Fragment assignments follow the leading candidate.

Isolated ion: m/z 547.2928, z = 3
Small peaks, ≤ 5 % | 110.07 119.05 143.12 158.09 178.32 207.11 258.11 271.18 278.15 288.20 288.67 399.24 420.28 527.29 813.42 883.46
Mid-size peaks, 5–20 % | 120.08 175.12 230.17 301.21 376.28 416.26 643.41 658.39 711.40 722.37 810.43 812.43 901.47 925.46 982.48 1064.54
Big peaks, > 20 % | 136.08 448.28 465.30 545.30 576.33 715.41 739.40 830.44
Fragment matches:
y_1 +R: 175.12
y_2 +L: 288.20
y_3 +Q: 416.26
y_4 +E: 545.30
y_5 +L: 658.39
y_6 +G: 715.41
y_7 +D: 830.44
y_8 +A: 901.47
y_9 +Y: 1064.54
b_1 +[TMT6plex]-A: 301.21
b_2 +F: 448.28
b_3 +Q: 576.33
b_4 +Y: 739.40
b_5 +A: 810.43
b_6 +D: 925.46
b_7 +G: 982.48
y_1-NH3: 158.09
y_2-NH3: 271.18
y_3-NH3: 399.24
y_4-H2O: 527.29
y_7-H2O: 812.43
y_7-NH3: 813.42
y_8-H2O: 883.46
b_4-NH3: 722.37
a_2: 420.28
a_4: 711.40
internal-EQ: 258.11
Imm-F: 120.08
Imm-Y: 136.08
tag ion: 230.17
ID: [TMT6plex]-AFQYADGLEQLR
Confidence in the match: 99%
Next best: none
Modifications: a TMT 6/10/11-plex tag on the N-terminus; Elemental formula: C71[13C]4H115N18[15N]O22; Precursor error: -0.2 ppm; Bonds covered: 11 of 11; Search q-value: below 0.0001

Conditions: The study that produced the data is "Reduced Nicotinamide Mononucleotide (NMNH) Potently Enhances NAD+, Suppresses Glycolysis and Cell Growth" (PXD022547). Species sampled: Homo sapiens. Enzymatic digestion was performed using trypsin. Fragmentation: HCD; instrument: Orbitrap Fusion Lumos.